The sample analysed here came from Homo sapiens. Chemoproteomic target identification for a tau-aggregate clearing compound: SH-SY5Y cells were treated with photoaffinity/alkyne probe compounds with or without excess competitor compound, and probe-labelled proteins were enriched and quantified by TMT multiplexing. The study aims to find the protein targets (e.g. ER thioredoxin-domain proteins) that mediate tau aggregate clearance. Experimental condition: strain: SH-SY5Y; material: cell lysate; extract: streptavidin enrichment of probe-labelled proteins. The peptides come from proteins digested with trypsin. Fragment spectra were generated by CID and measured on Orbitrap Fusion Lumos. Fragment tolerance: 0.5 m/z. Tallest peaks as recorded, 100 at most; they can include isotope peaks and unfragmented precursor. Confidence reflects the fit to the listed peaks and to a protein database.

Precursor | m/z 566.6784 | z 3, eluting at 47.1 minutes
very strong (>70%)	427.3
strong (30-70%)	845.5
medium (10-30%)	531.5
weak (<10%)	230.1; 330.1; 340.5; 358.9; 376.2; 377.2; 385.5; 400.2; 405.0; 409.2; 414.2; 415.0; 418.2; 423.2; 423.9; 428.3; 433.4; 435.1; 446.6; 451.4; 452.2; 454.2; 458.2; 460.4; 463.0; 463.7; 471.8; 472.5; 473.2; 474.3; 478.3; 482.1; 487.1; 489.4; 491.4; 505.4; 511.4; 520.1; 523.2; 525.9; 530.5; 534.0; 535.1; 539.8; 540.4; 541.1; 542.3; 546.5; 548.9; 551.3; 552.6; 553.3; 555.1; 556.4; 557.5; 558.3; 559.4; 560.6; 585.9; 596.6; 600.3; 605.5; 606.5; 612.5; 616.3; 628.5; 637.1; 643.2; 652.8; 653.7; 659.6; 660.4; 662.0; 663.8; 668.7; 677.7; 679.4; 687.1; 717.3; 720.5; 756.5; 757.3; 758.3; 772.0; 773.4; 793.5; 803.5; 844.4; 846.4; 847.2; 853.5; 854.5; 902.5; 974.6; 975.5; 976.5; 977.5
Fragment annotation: 376.2 (y1 +K[TMT6plex]); 489.4 (y2 +L); 756.5 (y5 +PVA); 853.5 (y6 +P); 427.3 (y6^2); 491.4 (y7^2 +Q); 845.5 (b5); 423.2 (b5^2); 471.8 (b6^2 +P); 605.5 (b9^2 +PVA); 414.2 (b5-H2O^2); 846.4 (b5 13C); 854.5 (y6 13C)
Best match: K[TMT6plex]EETQPPVALK[TMT6plex]
Reliability: 85%
Alternatives: [TMT6plex]-KEETQPPVALK[TMT6plex] (10%)
Mods: a TMT 6/10/11-plex tag on K1 and a TMT 6/10/11-plex tag on K11
Monoisotopic mass: 1697.0129 Da
Bonds covered: 5 of 10
Source protein: SERPINE1 mRNA-binding protein 1 (SERBP1, Q8NC51)
Protein's organism: Homo sapiens
Measured neutral mass: 1697.013 Da